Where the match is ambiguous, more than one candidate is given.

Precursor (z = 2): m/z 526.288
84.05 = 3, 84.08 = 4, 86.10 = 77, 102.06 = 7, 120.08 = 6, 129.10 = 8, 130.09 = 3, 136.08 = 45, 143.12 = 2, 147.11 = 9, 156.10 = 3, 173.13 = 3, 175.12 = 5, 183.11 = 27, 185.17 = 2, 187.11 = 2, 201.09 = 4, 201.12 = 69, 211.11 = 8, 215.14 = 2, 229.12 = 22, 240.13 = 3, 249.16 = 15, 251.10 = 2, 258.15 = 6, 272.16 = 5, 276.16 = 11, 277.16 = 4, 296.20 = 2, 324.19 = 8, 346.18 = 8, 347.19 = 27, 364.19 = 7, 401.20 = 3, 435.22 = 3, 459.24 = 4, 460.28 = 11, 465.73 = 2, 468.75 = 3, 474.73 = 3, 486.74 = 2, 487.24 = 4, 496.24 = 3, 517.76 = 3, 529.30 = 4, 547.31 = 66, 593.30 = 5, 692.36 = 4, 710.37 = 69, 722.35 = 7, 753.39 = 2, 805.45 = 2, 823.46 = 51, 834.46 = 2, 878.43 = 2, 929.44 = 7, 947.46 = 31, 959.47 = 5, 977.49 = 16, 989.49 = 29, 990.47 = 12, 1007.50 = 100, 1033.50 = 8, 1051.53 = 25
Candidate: EVLYSIAEK
Confidence: confident
Formula: C48H78N10O16 | Calculated mass: 1050.5597 Da | Share of listed intensity explained: 63% | Backbone bonds with an ion: 7 of 8 | Protein match: Thioredoxin-like protein 4A (TXNL4A, P83876) | Position in protein: 43-51 | Organism: Homo sapiens | Measured neutral mass: 1050.561 Da | Residues whose order the peaks leave open: E1-V2
Annotated peaks: immonium E-H2O at 84.05 | immonium K-NH3 at 84.08 | immonium L/I at 86.10 | a1 at 102.06 | y1-H2O at 129.10 | y1-NH3 at 130.09 | immonium Y at 136.08 | y1 at 147.11 | int. AE at 201.09 | a2 at 201.12 | b2-H2O at 211.11 | b2 at 229.12 | int. LY-CO at 249.16 | int. YS at 251.10 | y2-H2O at 258.15 | int. SIA at 272.16 | y2 at 276.16 | int. LY at 277.16 | b3-H2O at 324.19 | int. LYS-H2O at 346.18 | y3 at 347.19 | int. LYS at 364.19 | int. SIAE at 401.20 | int. YSIA at 435.22 | y4 at 460.28 | y5-H2O at 529.30 | y5 at 547.31 | y6-H2O at 692.36 | y6 at 710.37 | y7-H2O at 805.45 | y7 at 823.46

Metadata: Sample origin: Homo sapiens. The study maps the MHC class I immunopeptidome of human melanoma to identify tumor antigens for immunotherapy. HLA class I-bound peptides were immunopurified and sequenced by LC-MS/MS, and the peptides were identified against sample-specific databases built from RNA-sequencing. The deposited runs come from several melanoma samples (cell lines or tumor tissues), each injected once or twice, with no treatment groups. The sample: extract: MHC class I immunoprecipitated peptides. Which protease was used? None; the peptides were measured undigested. Measured on orbitrap.